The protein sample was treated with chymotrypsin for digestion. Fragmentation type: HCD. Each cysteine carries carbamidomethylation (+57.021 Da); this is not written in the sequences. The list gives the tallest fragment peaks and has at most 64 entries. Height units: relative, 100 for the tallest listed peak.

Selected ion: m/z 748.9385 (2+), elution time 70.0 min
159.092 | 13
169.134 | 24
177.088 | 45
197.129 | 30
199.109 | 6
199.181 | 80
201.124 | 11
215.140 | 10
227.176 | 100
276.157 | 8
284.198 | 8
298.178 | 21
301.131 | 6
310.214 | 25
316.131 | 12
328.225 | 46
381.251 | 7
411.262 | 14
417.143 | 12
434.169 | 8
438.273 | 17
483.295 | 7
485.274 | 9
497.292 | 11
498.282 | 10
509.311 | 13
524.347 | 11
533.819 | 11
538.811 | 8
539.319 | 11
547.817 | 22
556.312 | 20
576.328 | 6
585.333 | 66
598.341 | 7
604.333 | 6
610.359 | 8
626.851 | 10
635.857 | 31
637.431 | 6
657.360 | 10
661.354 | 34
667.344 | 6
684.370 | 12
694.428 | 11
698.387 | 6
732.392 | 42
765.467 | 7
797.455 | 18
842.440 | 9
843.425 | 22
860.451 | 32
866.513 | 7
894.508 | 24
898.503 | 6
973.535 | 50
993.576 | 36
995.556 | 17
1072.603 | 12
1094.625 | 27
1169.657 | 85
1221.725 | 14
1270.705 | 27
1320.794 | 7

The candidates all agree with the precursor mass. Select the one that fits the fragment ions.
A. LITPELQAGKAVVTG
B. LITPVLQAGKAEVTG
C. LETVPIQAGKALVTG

It is B, LITPVLQAGKAEVTG.

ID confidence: 99%
Labelled peaks: b2 = 227.176, y12 = 1169.657, a2 = 199.181, y12^2+ = 585.333, y10 = 973.535, b3 = 328.225, y2 = 177.088, y8 = 732.392, y7 = 661.354, y9 = 860.451, y13^2+ = 635.857, PV internal = 197.129, y13 = 1270.705, b3-H2O = 310.214, PV-CO internal = 169.134, y9-NH3 = 843.425, TPV internal = 298.178, PVLQ internal = 438.273, ITPV internal = 411.262, b12 = 1221.725, PVLQA internal = 509.311, y11 = 1072.603, b5 = 524.347, VT internal = 201.124, IT internal = 215.140, y13-H2O^2+ = 626.851, y9-H2O = 842.440, y3 = 276.157, b13 = 1320.794, TP internal = 199.109, b6 = 637.431, y6 = 604.333, y12-H2O^2+ = 576.328